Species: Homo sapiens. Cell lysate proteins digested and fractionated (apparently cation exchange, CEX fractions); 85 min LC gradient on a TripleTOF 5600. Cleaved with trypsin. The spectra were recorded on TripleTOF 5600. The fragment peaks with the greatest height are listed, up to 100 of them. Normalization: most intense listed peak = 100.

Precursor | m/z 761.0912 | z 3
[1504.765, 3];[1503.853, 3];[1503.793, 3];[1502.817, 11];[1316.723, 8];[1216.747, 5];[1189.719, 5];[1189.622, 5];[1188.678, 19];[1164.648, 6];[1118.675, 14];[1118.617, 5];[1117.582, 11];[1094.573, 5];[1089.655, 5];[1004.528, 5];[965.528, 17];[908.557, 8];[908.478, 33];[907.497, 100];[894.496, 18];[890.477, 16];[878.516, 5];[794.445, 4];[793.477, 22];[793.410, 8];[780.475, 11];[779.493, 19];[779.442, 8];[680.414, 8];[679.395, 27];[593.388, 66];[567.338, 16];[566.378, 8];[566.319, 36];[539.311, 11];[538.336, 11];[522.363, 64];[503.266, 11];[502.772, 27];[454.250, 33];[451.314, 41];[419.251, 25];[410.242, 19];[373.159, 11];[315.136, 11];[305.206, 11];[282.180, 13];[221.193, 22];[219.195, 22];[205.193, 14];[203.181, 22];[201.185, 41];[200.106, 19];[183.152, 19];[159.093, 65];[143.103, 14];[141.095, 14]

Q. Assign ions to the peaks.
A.
451.31	y1
522.36	y2
593.39	y3
894.50	y5
965.53	y6
1164.65	y8
419.25	b1
566.32	b2
679.40	b3
907.50	b5
1004.53	b6
1188.68	b8
1316.72	b9
1502.82	b11
793.41	y12-NH3 2+
890.48	b5-NH3
538.34	a2
282.18	int PLA
159.09	immonium W

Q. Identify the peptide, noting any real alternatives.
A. [+304.2054]-NFINNPLAQADWAAK[+304.2054], 0.99

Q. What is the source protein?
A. Myosin-9 (MYH9, P35579), residues 15 to 29.

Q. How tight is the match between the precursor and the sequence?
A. Theory gives m/z 761.0898; the error is then +1.8 ppm.

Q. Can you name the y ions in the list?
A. y1, y2, y3, y5, y6 and y8.

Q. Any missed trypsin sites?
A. None present.